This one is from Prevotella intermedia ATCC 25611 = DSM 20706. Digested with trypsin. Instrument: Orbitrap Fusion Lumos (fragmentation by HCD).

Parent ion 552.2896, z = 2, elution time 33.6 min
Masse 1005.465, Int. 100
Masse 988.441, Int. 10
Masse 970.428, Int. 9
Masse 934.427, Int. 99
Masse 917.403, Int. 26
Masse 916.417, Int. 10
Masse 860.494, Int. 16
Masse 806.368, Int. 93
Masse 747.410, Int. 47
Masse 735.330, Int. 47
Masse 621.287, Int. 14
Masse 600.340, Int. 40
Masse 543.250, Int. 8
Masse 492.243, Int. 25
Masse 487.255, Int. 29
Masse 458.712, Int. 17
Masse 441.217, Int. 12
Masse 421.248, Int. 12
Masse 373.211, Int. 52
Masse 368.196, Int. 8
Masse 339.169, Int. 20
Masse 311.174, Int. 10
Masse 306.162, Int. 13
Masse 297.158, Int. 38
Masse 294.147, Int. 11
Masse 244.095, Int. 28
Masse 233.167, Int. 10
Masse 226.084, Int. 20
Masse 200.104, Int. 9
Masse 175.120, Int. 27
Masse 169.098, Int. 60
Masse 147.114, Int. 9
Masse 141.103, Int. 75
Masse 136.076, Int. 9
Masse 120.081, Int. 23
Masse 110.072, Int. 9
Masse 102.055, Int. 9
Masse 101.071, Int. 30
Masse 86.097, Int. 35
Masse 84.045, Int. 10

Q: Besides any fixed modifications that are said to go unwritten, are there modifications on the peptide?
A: No reportable modification.

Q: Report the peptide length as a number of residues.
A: Residue count: 9.

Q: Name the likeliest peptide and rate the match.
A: ENLFINPEK
ID confidence: very strong

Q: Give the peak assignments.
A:
147.114	y1 +K
373.211	y3 +PE
487.255	y4 +N
600.340	y5 +I
747.410	y6 +F
860.494	y7 +L
244.095	b2 +EN
226.084	b2-H2O
339.169	b3-H2O
102.055	a1
84.045	E-H2O immonium
86.097	L/I immonium
120.081	F immonium

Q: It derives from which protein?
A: DNA Pol III Epsilon Chain (PI172_1960, A0AAD1BJZ5), residues 62 to 70 (shared; other genes: 11).

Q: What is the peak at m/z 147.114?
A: m/z 147.114 is assigned as y1, that is, the last residue (K), charge 1+.

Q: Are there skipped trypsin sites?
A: None present.

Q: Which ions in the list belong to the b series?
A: b2.